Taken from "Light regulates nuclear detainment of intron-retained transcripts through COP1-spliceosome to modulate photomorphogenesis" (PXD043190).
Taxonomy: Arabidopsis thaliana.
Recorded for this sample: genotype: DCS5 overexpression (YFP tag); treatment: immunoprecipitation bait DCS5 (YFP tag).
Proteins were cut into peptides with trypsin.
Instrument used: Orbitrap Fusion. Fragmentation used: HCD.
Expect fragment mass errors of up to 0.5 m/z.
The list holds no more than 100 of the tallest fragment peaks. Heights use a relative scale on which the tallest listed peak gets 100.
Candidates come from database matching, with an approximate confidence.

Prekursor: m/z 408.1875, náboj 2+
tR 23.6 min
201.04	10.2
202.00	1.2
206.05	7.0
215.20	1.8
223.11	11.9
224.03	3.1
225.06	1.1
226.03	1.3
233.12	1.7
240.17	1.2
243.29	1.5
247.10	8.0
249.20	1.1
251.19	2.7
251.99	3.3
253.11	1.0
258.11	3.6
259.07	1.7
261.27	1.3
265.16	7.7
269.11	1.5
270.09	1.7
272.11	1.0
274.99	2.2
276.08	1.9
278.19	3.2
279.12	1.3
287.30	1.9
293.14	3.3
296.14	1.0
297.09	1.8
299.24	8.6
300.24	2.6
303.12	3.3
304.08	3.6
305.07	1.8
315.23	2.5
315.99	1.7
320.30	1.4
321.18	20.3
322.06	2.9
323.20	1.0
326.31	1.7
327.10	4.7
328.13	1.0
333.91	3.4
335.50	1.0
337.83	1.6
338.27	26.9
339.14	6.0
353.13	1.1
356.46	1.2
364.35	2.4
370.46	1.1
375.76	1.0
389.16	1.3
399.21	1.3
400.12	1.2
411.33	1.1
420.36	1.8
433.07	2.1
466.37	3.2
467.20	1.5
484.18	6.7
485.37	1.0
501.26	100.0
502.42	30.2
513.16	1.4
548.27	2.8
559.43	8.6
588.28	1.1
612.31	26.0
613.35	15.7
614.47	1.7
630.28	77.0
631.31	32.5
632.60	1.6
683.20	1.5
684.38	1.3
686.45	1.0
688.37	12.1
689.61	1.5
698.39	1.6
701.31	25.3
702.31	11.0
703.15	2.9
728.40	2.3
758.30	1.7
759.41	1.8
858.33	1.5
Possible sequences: {"GGAEYYR": "99%"}
Modifications: none; Theoretical neutral mass: 814.3610 Da; Precursor error: -0.6 ppm; Backbone bonds with an ion: 4 of 6; Order taken from the database: Y6-R7
Peaks accounted for: b4 at 315.23; y2-NH3 at 321.18; y2 at 338.27; y3-NH3 at 484.18; y3-NH3 13C at 485.37; y3 at 501.26; y3 13C at 502.42; y4-H2O at 612.31; y4 at 630.28; y4 13C at 631.31; y5 at 701.31; y5 13C at 702.31